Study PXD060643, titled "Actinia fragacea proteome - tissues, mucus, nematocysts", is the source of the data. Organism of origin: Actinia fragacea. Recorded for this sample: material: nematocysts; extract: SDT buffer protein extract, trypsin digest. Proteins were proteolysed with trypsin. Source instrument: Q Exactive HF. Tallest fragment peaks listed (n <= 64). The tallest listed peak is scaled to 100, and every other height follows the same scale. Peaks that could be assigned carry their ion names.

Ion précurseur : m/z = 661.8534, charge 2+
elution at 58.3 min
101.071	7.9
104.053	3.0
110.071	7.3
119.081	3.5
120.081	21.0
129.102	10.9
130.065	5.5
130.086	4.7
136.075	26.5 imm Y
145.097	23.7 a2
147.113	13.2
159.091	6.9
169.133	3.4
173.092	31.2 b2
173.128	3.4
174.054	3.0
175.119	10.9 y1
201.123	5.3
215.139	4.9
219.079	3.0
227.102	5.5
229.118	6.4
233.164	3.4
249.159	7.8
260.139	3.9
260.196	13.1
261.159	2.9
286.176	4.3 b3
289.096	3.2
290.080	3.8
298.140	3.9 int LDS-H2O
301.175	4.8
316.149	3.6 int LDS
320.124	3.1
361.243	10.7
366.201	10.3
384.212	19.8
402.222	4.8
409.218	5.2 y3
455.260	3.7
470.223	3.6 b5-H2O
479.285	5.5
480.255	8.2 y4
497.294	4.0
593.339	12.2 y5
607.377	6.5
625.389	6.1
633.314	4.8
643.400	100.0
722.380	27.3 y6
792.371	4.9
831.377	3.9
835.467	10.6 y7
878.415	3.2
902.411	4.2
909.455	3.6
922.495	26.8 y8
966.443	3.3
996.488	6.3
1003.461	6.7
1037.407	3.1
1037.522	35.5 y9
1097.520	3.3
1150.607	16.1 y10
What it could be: {"TALDSIELAYAR": "confident, 99%"}
Modified residues: none
Elemental formula: C58H95N15O20
Theoretical neutral mass: 1321.6878 Da
Precursor error: +3.4 ppm
Matched intensity: 39%
Bonds covered: 9 of 11
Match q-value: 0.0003
Source protein: Nuclear pore protein (LOC116293097, A0A6P8HIZ6)
Precursor neutral mass: 1321.692 Da